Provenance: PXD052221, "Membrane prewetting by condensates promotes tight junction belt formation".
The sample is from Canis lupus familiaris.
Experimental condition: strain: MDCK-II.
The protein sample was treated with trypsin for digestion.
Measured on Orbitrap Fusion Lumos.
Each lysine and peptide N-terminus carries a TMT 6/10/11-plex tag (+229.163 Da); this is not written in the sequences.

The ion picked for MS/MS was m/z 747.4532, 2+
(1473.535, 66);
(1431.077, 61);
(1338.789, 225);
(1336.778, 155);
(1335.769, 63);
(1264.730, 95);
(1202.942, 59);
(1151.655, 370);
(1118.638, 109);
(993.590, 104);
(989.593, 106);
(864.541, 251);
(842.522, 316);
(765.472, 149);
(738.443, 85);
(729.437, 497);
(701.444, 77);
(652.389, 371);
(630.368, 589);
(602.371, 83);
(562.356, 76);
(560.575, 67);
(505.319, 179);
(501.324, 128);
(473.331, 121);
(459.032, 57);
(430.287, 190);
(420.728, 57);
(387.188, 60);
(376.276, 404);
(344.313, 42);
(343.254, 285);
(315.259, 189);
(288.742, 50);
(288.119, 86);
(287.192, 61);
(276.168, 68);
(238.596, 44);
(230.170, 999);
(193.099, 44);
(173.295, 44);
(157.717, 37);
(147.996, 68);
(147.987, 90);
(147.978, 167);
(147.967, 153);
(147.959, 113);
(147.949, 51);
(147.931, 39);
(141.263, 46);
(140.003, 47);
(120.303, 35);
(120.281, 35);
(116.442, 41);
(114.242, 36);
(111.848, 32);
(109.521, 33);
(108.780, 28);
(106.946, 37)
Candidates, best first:
1) LSAEVIFEK (prob. 99%)
Mods: only the fixed ones
Formula: C64[13C]8H118N12[15N]2O19
Theoretical neutral mass: 1492.8907 Da
Share of listed intensity explained: 70%
Cleavages seen: 8 of 8
Source protein: Exopolyphosphatase PRUNE1 (PRUNE1, A0A8I3PAL6)
Taxon: Canis lupus
Order not shown by the fragments: none
Annotation: {"230.170": "cleaved tag", "288.119": "SAE internal", "315.259": "a1", "343.254": "b1", "376.276": "y1", "387.188": "SAEV internal", "430.287": "b2", "473.331": "a3", "501.324": "b3", "505.319": "y2", "602.371": "a4", "630.368": "b4", "652.389": "y3", "701.444": "a5", "729.437": "b5", "738.443": "parent-H2O++", "765.472": "y4", "842.522": "b6", "864.541": "y5", "989.593": "b7", "993.590": "y6", "1118.638": "b8", "1151.655": "y8"}